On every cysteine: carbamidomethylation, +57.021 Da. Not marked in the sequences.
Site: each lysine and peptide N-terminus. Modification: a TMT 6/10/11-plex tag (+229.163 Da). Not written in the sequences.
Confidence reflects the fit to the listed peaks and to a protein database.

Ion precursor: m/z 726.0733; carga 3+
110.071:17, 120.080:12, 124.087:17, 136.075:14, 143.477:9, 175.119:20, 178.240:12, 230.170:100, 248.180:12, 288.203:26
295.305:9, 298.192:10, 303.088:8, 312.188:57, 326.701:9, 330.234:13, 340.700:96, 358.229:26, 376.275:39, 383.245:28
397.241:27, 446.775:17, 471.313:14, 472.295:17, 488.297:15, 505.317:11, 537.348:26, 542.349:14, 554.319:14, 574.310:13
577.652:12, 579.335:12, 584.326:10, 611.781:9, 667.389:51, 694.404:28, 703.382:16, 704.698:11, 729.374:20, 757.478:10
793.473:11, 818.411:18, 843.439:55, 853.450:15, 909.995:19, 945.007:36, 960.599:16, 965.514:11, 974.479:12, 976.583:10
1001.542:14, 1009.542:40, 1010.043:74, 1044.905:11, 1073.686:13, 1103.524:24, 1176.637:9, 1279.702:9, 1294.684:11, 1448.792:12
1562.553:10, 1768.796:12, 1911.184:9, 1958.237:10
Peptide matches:
1) QLAGEDMEISVKELR 0.99
Chemical formula: C88[13C]8H164N22[15N]2O30S | Backbone bonds with an ion: 10 of 14 | Residues the ladder does not order: G4-E5, S10-E13
Ions assigned: 230.170 whole tag; 843.439 b(6)+; 667.389 y(9)++; 945.007 b(13)++; 358.229 b(1)+; 537.348 y(7)++; 288.203 y(2)+; 1103.524 b(8)+; 175.119 y(1)+; 909.995 y(14)++; 472.295 y(6)-NH3++; 960.599 y(6)+; 853.450 y(13)++; 1001.542 b(14)++; 471.313 b(2)+; 542.349 b(3)+; 330.234 a(1)+; 1073.686 y(7)+; 974.479 b(7)+; 1448.792 y(10)+; 757.478 y(4)-NH3+

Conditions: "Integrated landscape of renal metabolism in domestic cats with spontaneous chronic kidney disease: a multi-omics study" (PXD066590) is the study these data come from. Species sampled: Felis catus. Peptides were generated by digestion with trypsin. Instrument = Orbitrap Fusion Lumos.